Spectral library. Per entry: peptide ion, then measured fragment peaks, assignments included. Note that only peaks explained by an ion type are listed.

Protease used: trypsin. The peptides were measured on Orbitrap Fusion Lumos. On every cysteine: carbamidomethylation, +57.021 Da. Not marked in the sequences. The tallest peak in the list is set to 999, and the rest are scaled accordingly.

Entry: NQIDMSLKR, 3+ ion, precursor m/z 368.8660
104.053=151 <imm. M>
175.118=999 <y1>
252.169=217 <y4²⁺>
303.213=321 <y2>
416.298=235 <y3>
503.330=888 <y4>
634.373=339 <y5>
749.397=579 <y6>
Estimated confidence: 99%